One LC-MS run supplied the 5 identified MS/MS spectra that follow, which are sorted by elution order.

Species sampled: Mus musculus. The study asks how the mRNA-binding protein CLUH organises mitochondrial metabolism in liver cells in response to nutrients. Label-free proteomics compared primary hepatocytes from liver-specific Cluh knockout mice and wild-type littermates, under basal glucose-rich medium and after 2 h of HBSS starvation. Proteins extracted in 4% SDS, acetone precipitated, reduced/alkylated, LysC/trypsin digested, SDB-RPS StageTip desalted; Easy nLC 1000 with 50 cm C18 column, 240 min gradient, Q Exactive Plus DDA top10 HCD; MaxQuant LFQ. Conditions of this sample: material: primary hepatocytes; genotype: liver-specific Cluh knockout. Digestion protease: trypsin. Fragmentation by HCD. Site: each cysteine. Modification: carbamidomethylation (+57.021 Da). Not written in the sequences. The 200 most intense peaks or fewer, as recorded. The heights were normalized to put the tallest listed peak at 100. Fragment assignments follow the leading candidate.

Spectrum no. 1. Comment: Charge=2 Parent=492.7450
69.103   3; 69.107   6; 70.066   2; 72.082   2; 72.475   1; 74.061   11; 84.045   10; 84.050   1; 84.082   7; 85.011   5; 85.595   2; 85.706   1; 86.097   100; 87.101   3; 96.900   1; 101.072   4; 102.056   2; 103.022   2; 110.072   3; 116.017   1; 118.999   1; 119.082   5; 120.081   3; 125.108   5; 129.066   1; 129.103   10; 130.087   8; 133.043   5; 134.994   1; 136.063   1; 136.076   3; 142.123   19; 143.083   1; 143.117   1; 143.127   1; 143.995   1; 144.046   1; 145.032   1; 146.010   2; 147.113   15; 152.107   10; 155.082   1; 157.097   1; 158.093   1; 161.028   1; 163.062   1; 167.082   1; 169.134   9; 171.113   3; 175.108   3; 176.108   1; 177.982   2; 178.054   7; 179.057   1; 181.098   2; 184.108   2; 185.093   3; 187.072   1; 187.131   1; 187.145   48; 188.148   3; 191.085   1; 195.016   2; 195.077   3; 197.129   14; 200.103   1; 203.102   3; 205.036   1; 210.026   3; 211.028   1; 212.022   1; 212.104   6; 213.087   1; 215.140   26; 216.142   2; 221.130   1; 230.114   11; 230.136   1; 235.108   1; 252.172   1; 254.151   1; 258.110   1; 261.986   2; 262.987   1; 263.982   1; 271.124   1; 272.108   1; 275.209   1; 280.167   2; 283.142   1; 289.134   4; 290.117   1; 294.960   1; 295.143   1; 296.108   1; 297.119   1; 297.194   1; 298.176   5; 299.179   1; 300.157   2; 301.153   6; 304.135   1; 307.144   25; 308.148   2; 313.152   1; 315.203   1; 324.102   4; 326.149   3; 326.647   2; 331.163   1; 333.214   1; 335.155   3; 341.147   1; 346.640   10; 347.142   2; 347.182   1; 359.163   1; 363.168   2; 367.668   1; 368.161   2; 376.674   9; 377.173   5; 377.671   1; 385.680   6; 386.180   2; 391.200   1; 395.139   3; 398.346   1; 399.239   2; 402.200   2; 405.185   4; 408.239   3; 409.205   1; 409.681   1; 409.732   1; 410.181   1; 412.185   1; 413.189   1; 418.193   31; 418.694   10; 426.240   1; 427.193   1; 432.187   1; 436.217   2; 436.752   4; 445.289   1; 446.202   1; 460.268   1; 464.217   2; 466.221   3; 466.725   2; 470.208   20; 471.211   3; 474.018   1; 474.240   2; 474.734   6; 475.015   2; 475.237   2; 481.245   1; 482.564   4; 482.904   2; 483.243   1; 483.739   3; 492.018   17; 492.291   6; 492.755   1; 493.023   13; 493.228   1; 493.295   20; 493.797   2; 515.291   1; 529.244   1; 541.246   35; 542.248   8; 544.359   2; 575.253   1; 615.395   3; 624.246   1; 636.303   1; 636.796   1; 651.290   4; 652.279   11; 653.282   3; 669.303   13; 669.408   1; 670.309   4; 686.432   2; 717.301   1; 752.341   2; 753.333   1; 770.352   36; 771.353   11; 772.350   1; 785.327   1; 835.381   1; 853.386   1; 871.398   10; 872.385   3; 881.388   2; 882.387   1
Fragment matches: 147.113 [y1 +K], 307.144 [y2 +C], 470.208 [y3 +Y], 541.246 [y4 +A], 271.124 [y4++], 669.303 [y5 +Q], 335.155 [y5++], 770.352 [y6 +T], 385.680 [y6++], 871.398 [y7 +T], 215.140 [b2 +LT], 129.103 [y1-H2O], 130.087 [y1-NH3], 289.134 [y2-H2O], 290.117 [y2-NH3], 652.279 [y5-NH3], 752.341 [y6-H2O], 376.674 [y6-H2O++], 853.386 [y7-H2O], 427.193 [y7-H2O++], 197.129 [b2-H2O], 298.176 [b3-H2O], 426.240 [b4-H2O], 187.145 [a2], 483.739 [precursor-H2O++], 175.108 [int TT-CO], 185.093 [int TT-H2O], 200.103 [int QA], 203.102 [int TT], 212.104 [int TQ-H2O], 230.114 [int TQ], 235.108 [int AY], 283.142 [int TQA-H2O], 296.108 [int YC-CO], 301.153 [int TQA], 313.152 [int TTQ-H2O], 324.102 [int YC], 331.163 [int TTQ], 363.168 [int QAY], 395.139 [int AYC], 402.200 [int TTQA], 464.217 [int TQAY], 74.061 [immonium T], 84.045 [immonium Q-NH3], 84.082 [immonium K-NH3], 86.097 [immonium L/I], 101.072 [immonium Q], 133.043 [immonium C(cam)], 136.076 [immonium Y], 87.101 [immonium L/I M+1], 188.148 [a2 M+1], 216.142 [b2 M+1], 299.179 [b3-H2O M+1], 308.148 [y2 M+1], 377.173 [y6-H2O++ M+1], 377.671 [y6-H2O++ M+2], 386.180 [y6++ M+1], 471.211 [y3 M+1], 542.248 [y4 M+1], 653.282 [y5-NH3 M+1], 670.309 [y5 M+1], 771.353 [y6 M+1], 772.350 [y6 M+2]
Top hit: LTTQAYCK 99%
Mass error: +0.8 ppm
Intensity explained: 62%
Observed mass: 983.475 Da

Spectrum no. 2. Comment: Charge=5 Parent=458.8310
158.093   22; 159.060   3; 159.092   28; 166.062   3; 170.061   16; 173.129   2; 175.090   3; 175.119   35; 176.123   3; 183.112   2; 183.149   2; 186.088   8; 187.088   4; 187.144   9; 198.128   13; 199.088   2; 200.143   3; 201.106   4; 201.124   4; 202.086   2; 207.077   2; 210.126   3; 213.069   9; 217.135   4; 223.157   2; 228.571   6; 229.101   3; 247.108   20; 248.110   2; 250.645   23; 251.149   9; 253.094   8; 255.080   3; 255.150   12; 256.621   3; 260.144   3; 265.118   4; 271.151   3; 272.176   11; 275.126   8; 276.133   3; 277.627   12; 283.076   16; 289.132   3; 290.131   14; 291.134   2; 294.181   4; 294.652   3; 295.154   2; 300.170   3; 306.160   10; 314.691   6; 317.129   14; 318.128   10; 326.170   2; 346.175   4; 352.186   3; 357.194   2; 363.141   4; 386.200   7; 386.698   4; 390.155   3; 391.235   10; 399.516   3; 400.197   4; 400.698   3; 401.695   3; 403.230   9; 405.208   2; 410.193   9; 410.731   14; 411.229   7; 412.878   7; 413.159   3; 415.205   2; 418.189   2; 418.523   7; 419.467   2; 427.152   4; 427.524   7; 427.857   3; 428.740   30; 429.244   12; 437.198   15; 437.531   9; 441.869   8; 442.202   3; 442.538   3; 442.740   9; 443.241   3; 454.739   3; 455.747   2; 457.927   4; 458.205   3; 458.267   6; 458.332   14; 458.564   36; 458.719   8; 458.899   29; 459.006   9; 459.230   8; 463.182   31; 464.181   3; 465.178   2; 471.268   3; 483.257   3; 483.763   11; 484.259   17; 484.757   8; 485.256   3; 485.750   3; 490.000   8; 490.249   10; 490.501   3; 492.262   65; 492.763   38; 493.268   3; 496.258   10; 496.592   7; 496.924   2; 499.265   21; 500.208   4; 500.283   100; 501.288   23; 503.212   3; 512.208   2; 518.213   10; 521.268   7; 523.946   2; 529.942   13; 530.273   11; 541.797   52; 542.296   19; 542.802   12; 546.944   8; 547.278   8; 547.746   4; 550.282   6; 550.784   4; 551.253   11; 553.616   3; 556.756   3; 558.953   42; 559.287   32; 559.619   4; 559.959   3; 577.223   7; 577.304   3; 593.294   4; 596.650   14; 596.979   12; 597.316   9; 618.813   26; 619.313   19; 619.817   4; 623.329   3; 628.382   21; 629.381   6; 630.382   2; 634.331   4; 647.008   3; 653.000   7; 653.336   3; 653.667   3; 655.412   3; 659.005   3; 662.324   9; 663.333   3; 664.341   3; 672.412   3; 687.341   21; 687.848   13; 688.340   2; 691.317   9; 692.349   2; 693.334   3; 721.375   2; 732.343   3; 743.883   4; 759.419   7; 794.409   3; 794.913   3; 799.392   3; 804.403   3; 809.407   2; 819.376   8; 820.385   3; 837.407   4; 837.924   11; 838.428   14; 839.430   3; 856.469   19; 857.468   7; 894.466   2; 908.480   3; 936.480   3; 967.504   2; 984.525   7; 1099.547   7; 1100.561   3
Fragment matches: 175.119 [y1 +R], 403.230 [y3 +LD], 500.283 [y4 +P], 250.645 [y4++], 628.382 [y5 +K], 314.691 [y5++], 759.419 [y6 +M], 856.469 [y7 +P], 428.740 [y7++], 984.525 [y8 +Q], 1099.547 [y9 +D], 550.282 [y9++], 618.813 [y10++ +H], 412.878 [y10+++], 687.341 [y11++ +H], 743.883 [y12++ +I], 496.258 [y12+++], 794.409 [y13++ +T], 529.942 [y13+++], 837.924 [y14++ +S], 558.953 [y14+++], 894.466 [y15++ +L], 596.650 [y15+++], 186.088 [b2 +NA], 317.129 [b3 +M], 503.212 [b4 +W], 386.200 [y3-NH3], 483.257 [y4-NH3], 967.504 [y8-NH3], 483.763 [y8-H2O++], 484.259 [y8-NH3++], 158.093 [a2], 289.132 [a3], 173.129 [int LS-CO], 183.112 [int LS-H2O], 201.106 [int PM-CO], 201.124 [int LS], 223.157 [int IH-CO], 229.101 [int PM], 251.149 [int IH], 253.094 [int HD], 260.144 [int MK], 272.176 [int WL-CO], 275.126 [int HH], 290.131 [int MW-CO], 300.170 [int WL], 318.128 [int MW], 326.170 [int PLD], 357.194 [int PMK], 390.155 [int HHD], 485.256 [int QPMK], 518.213 [int HHDQ], 159.092 [immonium W], 176.123 [y1 M+1], 291.134 [int MW-CO M+1], 429.244 [y7++ M+1], 484.757 [y8-NH3++ M+1], 496.592 [y12+++ M+1], 496.924 [y12+++ M+2], 501.288 [y4 M+1], 530.273 [y13+++ M+1], 550.784 [y9++ M+1], 559.287 [y14+++ M+1], 559.619 [y14+++ M+2], 559.959 [y14+++ M+3], 596.979 [y15+++ M+1], 597.316 [y15+++ M+2], 619.313 [y10++ M+1], 619.817 [y10++ M+2], 629.381 [y5 M+1], 630.382 [y5 M+2], 687.848 [y11++ M+1], 794.913 [y13++ M+1], 838.428 [y14++ M+1], 857.468 [y7 M+1]
Top hit: NAMWLSTIHHDQPMKPLDR 99%
Mass error: +1.7 ppm
Intensity explained: 49%
Observed mass: 2289.119 Da

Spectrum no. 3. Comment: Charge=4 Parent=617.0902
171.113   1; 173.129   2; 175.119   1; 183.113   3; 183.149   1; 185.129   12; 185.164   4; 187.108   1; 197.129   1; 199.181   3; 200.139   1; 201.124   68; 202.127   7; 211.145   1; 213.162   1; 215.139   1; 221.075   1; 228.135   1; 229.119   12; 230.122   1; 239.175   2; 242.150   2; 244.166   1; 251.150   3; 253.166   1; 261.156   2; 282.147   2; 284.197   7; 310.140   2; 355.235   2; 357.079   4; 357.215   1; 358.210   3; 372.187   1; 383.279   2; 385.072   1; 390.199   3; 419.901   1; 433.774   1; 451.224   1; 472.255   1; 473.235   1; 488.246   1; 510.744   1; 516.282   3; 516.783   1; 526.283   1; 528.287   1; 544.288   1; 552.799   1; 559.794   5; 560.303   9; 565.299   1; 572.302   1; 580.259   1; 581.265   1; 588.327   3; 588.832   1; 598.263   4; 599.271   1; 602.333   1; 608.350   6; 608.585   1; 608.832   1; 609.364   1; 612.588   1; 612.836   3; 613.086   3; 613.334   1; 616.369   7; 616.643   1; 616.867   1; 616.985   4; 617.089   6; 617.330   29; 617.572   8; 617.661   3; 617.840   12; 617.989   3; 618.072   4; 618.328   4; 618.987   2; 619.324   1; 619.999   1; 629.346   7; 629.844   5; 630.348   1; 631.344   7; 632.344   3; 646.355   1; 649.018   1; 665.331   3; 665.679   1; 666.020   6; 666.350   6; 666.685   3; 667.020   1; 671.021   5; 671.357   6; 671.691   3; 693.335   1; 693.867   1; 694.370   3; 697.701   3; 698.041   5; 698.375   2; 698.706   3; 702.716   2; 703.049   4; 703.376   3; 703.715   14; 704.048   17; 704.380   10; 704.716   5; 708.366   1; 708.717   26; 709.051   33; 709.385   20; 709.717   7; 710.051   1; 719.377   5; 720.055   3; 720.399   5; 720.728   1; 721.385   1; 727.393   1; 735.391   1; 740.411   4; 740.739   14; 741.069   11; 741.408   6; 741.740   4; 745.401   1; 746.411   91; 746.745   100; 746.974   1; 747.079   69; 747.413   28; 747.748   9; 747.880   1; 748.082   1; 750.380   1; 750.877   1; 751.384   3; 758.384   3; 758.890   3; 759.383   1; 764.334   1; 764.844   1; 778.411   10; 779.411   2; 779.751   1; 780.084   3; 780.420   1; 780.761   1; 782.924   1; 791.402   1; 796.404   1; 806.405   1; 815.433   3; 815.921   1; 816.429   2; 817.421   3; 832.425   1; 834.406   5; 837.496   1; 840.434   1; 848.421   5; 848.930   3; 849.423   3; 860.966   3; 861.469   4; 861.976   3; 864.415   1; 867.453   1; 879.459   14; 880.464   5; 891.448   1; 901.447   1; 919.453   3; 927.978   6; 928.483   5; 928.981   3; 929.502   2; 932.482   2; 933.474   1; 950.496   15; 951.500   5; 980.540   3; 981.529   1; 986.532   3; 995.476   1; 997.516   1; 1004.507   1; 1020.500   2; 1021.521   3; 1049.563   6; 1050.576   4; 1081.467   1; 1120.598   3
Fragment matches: 608.350 [y5], 629.346 [y10++], 419.901 [y10+++], 693.867 [y11++ +E], 758.384 [y12++ +E], 879.459 [y14++ +EL], 927.978 [y15++ +P], 671.021 [y16+++ +R], 708.717 [y17+++ +L], 746.411 [y18+++ +L], 229.119 [b2 +DI], 860.966 [b14++], 929.502 [b15++ +H], 619.999 [b15+++], 997.516 [y16-NH3++], 201.124 [a2], 612.588 [precursor-H2O++++], 612.836 [precursor-NH3++++], 617.089 [precursor++++], 383.279 [int LLR], 202.127 [a2 M+1], 230.122 [b2 M+1], 613.086 [precursor-NH3++++ M+1], 613.334 [precursor-NH3++++ M+2], 629.844 [y10++ M+1], 630.348 [y10++ M+2], 671.357 [y16+++ M+1], 671.691 [y16+++ M+2], 709.051 [y17+++ M+1], 709.385 [y17+++ M+2], 709.717 [y17+++ M+3], 746.745 [y18+++ M+1], 747.079 [y18+++ M+2], 747.413 [y18+++ M+3], 758.890 [y12++ M+1], 861.469 [b14++ M+1], 861.976 [b14++ M+2], 928.483 [y15++ M+1], 928.981 [y15++ M+2]
Top hit: DILLRPELEELRNEHSARFK 99%
Mass error: +5.3 ppm
Intensity explained: 53%
Organism: Mus musculus
Observed mass: 2464.332 Da

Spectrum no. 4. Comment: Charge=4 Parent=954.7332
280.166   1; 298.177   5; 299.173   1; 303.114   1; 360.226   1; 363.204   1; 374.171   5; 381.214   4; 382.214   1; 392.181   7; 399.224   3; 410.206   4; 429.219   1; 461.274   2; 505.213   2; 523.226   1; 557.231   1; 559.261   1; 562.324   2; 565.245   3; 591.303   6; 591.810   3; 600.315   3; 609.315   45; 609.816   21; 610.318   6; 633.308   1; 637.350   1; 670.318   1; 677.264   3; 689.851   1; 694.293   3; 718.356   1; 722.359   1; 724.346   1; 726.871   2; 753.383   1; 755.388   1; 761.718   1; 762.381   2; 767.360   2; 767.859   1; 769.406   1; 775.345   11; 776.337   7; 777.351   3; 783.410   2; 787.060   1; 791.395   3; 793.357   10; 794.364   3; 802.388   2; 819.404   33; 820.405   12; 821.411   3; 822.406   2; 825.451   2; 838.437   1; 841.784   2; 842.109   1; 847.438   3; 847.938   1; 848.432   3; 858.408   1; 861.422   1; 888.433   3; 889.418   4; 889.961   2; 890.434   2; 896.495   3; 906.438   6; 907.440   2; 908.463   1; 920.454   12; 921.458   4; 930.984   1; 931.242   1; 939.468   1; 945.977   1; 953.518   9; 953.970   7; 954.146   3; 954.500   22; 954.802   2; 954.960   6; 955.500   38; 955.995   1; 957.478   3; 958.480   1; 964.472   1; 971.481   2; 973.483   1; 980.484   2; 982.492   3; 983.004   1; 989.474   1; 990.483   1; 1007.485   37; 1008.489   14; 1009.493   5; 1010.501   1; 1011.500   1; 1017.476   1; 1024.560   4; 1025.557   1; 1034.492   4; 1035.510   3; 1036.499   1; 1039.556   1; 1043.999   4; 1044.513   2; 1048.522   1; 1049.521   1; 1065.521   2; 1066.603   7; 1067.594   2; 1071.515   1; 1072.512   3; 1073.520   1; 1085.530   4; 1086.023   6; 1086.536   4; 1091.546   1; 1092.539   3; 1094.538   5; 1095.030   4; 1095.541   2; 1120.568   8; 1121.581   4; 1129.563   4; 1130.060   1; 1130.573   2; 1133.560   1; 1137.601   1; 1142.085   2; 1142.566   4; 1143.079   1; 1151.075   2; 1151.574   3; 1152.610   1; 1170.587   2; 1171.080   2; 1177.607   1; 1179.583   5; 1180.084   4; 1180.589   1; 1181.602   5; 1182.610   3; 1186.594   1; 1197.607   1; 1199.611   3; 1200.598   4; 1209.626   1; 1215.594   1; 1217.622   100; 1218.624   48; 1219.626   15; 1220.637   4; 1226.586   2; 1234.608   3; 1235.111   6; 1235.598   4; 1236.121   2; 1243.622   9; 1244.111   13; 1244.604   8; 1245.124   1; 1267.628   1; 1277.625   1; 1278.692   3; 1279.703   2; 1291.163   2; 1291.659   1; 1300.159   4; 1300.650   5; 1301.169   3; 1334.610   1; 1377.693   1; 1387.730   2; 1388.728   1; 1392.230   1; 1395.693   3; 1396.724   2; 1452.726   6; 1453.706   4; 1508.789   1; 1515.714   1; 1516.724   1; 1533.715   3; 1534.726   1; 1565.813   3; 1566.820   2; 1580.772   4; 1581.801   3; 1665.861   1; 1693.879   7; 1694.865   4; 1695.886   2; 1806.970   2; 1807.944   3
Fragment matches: 360.226 [y3 +VNK], 461.274 [y4 +T], 562.324 [y5 +T], 722.359 [y6 +C], 819.404 [y7 +P], 410.206 [y7++], 920.454 [y8 +T], 1007.485 [y9 +S], 1120.568 [y10 +I], 1217.622 [y11 +P], 609.315 [y11++], 1387.730 [y13 +GL], 392.181 [b3 +EVY], 523.226 [b4 +M], 694.293 [b6 +GN], 793.357 [b7 +V], 906.438 [b8 +I], 1034.492 [b9 +Q], 1334.610 [b13], 1533.715 [b15 +QA], 1043.999 [b20++], 1094.538 [b21++ +T], 1151.075 [b22++ +L], 1179.583 [b23++ +G], 1243.622 [b25++ +AG], 1300.159 [b26++ +L], 802.388 [y7-NH3], 989.474 [y9-H2O], 1199.611 [y11-H2O], 1200.598 [y11-NH3], 600.315 [y11-H2O++], 374.171 [b3-H2O], 505.213 [b4-H2O], 677.264 [b6-NH3], 775.345 [b7-H2O], 776.337 [b7-NH3], 888.433 [b8-H2O], 889.418 [b8-NH3], 1017.476 [b9-NH3], 1515.714 [b15-H2O], 1035.510 [b20-NH3++], 1085.530 [b21-H2O++], 1086.023 [b21-NH3++], 1142.085 [b22-H2O++], 1142.566 [b22-NH3++], 1170.587 [b23-H2O++], 1234.608 [b25-H2O++], 1235.111 [b25-NH3++], 1291.163 [b26-H2O++], 1396.724 [b28-NH3++], 280.166 [int PIS-H2O], 298.177 [int PIS], 299.173 [int IQG], 303.114 [int MGN], 399.224 [int PIST], 609.816 [y11++ M+1], 610.318 [y11++ M+2], 794.364 [b7 M+1], 820.405 [y7 M+1], 821.411 [y7 M+2], 907.440 [b8 M+1], 921.458 [y8 M+1], 1008.489 [y9 M+1], 1009.493 [y9 M+2], 1010.501 [y9 M+3], 1121.581 [y10 M+1], 1151.574 [b22++ M+1], 1171.080 [b23-H2O++ M+1], 1180.084 [b23++ M+1], 1180.589 [b23++ M+2], 1218.624 [y11 M+1], 1219.626 [y11 M+2], 1220.637 [y11 M+3], 1291.659 [b26-H2O++ M+1], 1300.650 [b26++ M+1], 1388.728 [y13 M+1], 1516.724 [b15-H2O M+1], 1534.726 [b15 M+1]
Top hit: EVYMGNVIQGGEGQAPTRQATLGAGLPISTPCTTVNK 99%
Mass error: +1.4 ppm
Intensity explained: 63%
Organism: Mus musculus
Observed mass: 3814.904 Da

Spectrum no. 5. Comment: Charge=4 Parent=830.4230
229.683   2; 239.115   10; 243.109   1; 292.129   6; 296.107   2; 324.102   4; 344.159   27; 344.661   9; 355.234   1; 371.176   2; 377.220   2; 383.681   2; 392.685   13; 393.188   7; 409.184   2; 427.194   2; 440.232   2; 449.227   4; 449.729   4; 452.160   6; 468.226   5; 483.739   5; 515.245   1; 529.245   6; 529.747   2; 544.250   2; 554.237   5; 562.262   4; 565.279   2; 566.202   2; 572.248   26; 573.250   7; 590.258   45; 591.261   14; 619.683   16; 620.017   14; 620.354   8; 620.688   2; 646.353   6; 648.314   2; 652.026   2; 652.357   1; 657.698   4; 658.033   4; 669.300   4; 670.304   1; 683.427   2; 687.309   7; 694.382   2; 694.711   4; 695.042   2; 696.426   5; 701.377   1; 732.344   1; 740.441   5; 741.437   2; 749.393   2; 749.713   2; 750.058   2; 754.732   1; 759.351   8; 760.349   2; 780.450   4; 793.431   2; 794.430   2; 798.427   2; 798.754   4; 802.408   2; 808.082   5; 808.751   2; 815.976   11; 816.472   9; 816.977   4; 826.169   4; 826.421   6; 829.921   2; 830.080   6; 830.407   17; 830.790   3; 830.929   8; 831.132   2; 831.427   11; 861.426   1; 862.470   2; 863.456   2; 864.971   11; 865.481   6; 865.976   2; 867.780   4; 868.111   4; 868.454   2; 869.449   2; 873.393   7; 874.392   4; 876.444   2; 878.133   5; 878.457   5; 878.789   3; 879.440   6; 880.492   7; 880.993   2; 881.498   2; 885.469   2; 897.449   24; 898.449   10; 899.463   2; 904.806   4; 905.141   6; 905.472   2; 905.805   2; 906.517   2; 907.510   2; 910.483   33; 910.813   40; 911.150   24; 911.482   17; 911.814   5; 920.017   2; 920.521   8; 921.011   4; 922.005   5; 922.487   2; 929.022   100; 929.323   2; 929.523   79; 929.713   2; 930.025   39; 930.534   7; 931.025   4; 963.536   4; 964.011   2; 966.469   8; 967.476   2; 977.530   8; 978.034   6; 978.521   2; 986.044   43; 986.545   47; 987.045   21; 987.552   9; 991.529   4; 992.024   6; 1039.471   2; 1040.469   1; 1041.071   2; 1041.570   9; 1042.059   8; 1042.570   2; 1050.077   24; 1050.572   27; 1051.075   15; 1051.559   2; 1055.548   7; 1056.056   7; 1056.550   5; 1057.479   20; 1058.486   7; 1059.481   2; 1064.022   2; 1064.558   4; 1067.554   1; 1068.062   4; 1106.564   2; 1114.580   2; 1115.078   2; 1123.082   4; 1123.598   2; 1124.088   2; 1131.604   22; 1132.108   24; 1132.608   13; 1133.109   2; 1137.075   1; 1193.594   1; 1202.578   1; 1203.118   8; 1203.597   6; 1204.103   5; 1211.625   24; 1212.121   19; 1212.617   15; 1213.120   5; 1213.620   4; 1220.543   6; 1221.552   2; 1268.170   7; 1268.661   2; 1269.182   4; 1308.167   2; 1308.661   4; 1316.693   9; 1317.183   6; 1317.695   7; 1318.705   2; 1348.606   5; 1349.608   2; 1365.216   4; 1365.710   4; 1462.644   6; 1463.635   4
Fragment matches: 793.431 [y6], 906.517 [y7 +L], 780.450 [y13++], 815.976 [y14++ +A], 880.492 [y15++ +E], 929.022 [y16++ +P], 619.683 [y16+++], 986.044 [y17++ +N], 657.698 [y17+++], 1050.077 [y18++ +Q], 1131.604 [y19++ +Y], 754.732 [y19+++], 1211.625 [y20++ +C], 808.082 [y20+++], 1268.170 [y21++ +L], 1316.693 [y22++ +P], 878.133 [y22+++], 1365.216 [y23++ +P], 910.483 [y23+++], 239.115 [b2 +HT], 427.194 [b4 +TS], 590.258 [b5 +Y], 687.309 [b6 +P], 344.159 [b6++], 392.685 [b7++ +P], 897.449 [b8 +L], 449.227 [b8++], 1057.479 [b9 +C], 529.245 [b9++], 1220.543 [b10 +Y], 1348.606 [b11 +Q], 1462.644 [b12 +N], 920.017 [y16-H2O++], 977.530 [y17-NH3++], 1041.071 [y18-H2O++], 1041.570 [y18-NH3++], 1123.082 [y19-NH3++], 1203.118 [y20-NH3++], 1308.167 [y22-NH3++], 409.184 [b4-H2O], 572.248 [b5-H2O], 669.300 [b6-H2O], 383.681 [b7-H2O++], 879.440 [b8-H2O], 1039.471 [b9-H2O], 562.262 [a5], 869.449 [a8], 826.169 [precursor-NH3++++], 243.109 [int QN], 292.129 [int YQ], 296.107 [int CY-CO], 324.102 [int CY], 371.176 [int PLC], 452.160 [int CYQ], 468.226 [int PPLC], 566.202 [int CYQN], 759.351 [int PPLCYQ], 344.661 [b6++ M+1], 393.188 [b7++ M+1], 449.729 [b8++ M+1], 529.747 [b9++ M+1], 573.250 [b5-H2O M+1], 591.261 [b5 M+1], 620.017 [y16+++ M+1], 620.354 [y16+++ M+2], 620.688 [y16+++ M+3], 658.033 [y17+++ M+1], 670.304 [b6-H2O M+1], 760.349 [int PPLCYQ M+1], 794.430 [y6 M+1], 816.472 [y14++ M+1], 816.977 [y14++ M+2], 826.421 [precursor-NH3++++ M+1], 880.993 [y15++ M+1], 881.498 [y15++ M+2], 898.449 [b8 M+1], 910.813 [y23+++ M+1], 911.150 [y23+++ M+2], 911.482 [y23+++ M+3], 929.523 [y16++ M+1], 930.025 [y16++ M+2], 930.534 [y16++ M+3], 978.034 [y17-NH3++ M+1], 986.545 [y17++ M+1], 987.045 [y17++ M+2], 987.552 [y17++ M+3], 1040.469 [b9-H2O M+1], 1050.572 [y18++ M+1], 1051.075 [y18++ M+2], 1058.486 [b9 M+1], 1059.481 [b9 M+2], 1132.108 [y19++ M+1], 1132.608 [y19++ M+2], 1133.109 [y19++ M+3], 1212.121 [y20++ M+1], 1212.617 [y20++ M+2], 1213.120 [y20++ M+3], 1221.552 [b10 M+1], 1268.661 [y21++ M+1], 1308.661 [y22-NH3++ M+1], 1317.183 [y22++ M+1], 1317.695 [y22++ M+2], 1349.608 [b11 M+1], 1365.710 [y23++ M+1], 1463.635 [b12 M+1]
Top hit: HTTSYPPLCYQNPEAALRLAELFTNQRK 99%
Mass error: +0.4 ppm
Intensity explained: 78%
Organism: Mus musculus
Observed mass: 3317.663 Da